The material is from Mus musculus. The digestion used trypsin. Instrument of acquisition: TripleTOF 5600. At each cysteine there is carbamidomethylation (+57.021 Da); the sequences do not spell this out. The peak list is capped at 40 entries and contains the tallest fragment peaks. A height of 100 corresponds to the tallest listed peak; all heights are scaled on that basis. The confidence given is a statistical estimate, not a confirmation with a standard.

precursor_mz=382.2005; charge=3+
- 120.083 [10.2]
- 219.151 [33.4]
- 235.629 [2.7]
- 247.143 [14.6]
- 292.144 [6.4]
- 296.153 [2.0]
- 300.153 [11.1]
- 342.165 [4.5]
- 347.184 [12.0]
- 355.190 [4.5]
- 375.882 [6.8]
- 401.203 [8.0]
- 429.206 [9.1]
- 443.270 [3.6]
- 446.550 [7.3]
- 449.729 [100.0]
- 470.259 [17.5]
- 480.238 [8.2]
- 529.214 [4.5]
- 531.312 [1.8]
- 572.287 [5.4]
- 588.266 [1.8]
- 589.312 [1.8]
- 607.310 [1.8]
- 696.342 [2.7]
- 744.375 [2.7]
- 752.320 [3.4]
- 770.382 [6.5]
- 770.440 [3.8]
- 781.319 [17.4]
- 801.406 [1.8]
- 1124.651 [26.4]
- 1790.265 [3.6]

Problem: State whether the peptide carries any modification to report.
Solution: Negative.

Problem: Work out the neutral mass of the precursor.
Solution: 1143.580 Da, where the mass equals 3 times (m/z − 1.00728).

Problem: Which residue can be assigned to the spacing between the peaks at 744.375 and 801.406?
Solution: The two peaks differ by 57.031; this matches glycine (G), residue mass 57.021.

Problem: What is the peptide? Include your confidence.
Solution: FVPGHHPPEK
How sure: 0.99

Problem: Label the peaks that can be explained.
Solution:
y4 470.26
y4(2+) 235.63
y5 +H 607.31
y6 +H 744.38
y7 +G 801.41
y7(2+) 401.20
y8(2+) +P 449.73
y8(3+) 300.15
b2 +FV 247.14
y5-H2O 589.31
a2 219.15
immonium F 120.08